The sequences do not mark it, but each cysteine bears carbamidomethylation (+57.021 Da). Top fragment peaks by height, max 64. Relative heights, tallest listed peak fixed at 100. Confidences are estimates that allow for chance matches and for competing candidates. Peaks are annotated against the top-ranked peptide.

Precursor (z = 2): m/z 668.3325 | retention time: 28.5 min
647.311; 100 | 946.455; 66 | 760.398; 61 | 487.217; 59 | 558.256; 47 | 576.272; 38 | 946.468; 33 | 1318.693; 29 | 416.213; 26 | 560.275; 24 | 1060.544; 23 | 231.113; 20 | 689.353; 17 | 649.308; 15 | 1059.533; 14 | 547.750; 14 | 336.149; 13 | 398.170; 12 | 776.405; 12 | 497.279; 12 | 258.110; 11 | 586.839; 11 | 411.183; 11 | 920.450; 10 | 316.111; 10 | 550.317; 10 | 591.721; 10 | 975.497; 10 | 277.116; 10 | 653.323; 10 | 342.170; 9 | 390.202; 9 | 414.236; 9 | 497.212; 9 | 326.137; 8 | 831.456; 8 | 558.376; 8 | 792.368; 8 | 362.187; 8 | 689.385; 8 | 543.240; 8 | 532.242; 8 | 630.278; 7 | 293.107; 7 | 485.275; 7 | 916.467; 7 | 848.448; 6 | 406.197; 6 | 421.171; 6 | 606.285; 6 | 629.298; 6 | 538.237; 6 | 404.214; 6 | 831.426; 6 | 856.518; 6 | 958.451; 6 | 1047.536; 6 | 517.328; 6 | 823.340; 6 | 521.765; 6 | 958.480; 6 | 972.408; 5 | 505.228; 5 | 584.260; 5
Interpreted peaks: 560.275 is y5+ | 647.311 is y6+ +S | 760.398 is y7+ +L | 831.426 is y8+ +A | 416.213 is y8++ | 946.455 is y9+ +D | 1059.533 is y10+ +L | 277.116 is b2+ +EF | 390.202 is b3+ +L | 505.228 is b4+ +D | 576.272 is b5+ +A | 689.353 is b6+ +L | 975.497 is b9+ +SQA | 629.298 is y6-H2O+ | 630.278 is y6-NH3+ | 521.765 is y10-NH3++ | 487.217 is b4-H2O+ | 558.256 is b5-H2O+ | 958.451 is b9-NH3+ | 258.110 is internal-AGE
Call: EFLDALSQAGER
Estimated probability: 0.99
Precursor mass error: +2.8 ppm; Explained intensity: 54%; Bond coverage: 7 of 11; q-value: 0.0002; Residues whose order the peaks leave open: E1-F2, Q8-A9, G10-R12

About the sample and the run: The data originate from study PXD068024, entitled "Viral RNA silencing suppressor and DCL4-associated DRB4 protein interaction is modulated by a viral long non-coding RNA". Sample organism: Nicotiana benthamiana. Sample details: material: leaf; treatment: TurboID-EYFP-p14 (bait); extract: streptavidin enrichment of biotinylated proteins; dose: 200 µM biotin; time: 40 h post-infiltration plus 6 h biotin; method: timsTOF Pro 2, DDA. Protein digestion was performed with trypsin.